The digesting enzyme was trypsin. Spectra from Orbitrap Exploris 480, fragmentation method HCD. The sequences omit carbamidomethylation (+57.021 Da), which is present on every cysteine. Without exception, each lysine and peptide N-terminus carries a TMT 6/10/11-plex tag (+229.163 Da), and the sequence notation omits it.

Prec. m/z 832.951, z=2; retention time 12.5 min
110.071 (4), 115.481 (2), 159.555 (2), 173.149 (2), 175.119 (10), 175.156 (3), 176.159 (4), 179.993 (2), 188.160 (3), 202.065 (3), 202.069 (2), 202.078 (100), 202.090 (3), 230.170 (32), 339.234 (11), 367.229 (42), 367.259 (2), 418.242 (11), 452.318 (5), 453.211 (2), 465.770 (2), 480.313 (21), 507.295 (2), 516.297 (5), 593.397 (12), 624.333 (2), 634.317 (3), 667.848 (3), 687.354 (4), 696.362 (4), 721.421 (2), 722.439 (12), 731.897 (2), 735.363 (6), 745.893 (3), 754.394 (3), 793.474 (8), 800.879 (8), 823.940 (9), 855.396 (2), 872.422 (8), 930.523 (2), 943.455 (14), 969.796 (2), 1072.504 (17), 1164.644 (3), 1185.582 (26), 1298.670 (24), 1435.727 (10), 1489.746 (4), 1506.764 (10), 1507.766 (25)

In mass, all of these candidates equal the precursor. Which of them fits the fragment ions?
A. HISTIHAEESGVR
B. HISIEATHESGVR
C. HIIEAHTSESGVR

Choice C (HIIEAHTSESGVR). Matches (b and y ions) = 10 for A, 10 for B and 20 for C.

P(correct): 99%
Ions assigned:
110.071,H immonium
175.119,y1
230.170,tag ion
339.234,a1
367.229,b1
418.242,y4
452.318,a2
465.770,b6²⁺
480.313,b2
507.295,b7-H2O²⁺
516.297,b7²⁺
593.397,b3
624.333,b9²⁺
634.317,y6
667.848,b10²⁺
687.354,b11-H2O²⁺
696.362,b11²⁺
722.439,b4
735.363,y7
745.893,b12²⁺
793.474,b5
823.940,precursor-H2O²⁺
855.396,y8-NH3
872.422,y8
943.455,y9
1072.504,y10
1185.582,y11
1298.670,y12